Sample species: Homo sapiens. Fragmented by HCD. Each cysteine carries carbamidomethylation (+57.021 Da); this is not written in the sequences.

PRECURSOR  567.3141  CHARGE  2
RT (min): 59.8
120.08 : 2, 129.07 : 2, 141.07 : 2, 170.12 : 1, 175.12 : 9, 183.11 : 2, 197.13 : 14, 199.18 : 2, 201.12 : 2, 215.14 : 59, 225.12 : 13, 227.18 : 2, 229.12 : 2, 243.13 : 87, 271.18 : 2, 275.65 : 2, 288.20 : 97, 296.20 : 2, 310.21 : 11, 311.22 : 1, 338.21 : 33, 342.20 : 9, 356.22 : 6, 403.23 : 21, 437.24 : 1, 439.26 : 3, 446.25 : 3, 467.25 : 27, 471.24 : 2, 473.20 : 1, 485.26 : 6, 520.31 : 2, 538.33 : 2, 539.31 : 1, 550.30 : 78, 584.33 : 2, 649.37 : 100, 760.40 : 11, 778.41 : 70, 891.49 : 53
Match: ELLEVFDLR
Posterior probability: 0.99
Elemental formula: C52H84N12O16; Calculated mass: 1132.6128 Da; Precursor mass error: +0.7 ppm; Backbone bonds with an ion: 7 of 8; From protein: Rho-related BTB domain-containing protein 2 (RHOBTB2, Q9BYZ6); Species: Homo sapiens; Neutral mass: 1132.614 Da
What each peak is: 175.12 y1 | 288.20 y2 | 403.23 y3 | 550.30 y4 | 275.65 y4(2+) | 649.37 y5 | 778.41 y6 | 891.49 y7 | 446.25 y7(2+) | 243.13 b2 | 356.22 b3 | 485.26 b4 | 584.33 b5 | 271.18 y2-NH3 | 760.40 y6-H2O | 437.24 y7-H2O(2+) | 225.12 b2-H2O | 338.21 b3-H2O | 467.25 b4-H2O | 215.14 a2 | 199.18 internal LL-CO | 201.12 internal EV-CO | 227.18 internal LL | 229.12 internal EV | 342.20 internal LEV | 120.08 imm. F